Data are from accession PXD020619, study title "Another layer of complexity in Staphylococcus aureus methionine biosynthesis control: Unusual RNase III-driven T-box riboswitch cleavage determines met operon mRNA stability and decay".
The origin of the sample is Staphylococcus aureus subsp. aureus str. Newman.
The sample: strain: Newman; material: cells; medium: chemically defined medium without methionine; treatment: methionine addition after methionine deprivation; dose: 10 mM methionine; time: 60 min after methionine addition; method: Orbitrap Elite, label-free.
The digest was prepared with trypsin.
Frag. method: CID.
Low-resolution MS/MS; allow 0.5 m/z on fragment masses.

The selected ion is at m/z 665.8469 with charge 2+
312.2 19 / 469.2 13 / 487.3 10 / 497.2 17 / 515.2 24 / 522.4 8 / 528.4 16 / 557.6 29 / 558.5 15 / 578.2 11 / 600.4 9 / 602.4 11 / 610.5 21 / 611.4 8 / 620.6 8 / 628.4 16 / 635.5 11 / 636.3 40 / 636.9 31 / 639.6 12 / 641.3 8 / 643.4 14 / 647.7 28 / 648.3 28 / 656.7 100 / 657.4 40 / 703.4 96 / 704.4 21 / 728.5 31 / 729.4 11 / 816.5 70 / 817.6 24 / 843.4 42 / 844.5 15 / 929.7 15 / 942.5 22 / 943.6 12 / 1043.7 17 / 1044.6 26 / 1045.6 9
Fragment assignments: 703.4 y(6), 816.5 y(7) +L, 929.7 y(8) +I, 1044.6 y(9) +D, 515.2 b(5), 628.4 b(6) +L, 487.3 a(5), 600.4 a(6), 656.7 parent-H2O++, 704.4 y(6) isotope, 817.6 y(7) isotope, 1045.6 y(9) isotope
Proposed peptides:
1. GTQDILPEDSKK [probable]
Modifications: none
Elemental formula: C56H95N15O22
Precursor mass error: +1.2 ppm
Intensity explained: 44%
From protein: Histidine--tRNA ligase (hisS, A6QHH3)
Observed mass: 1329.679 Da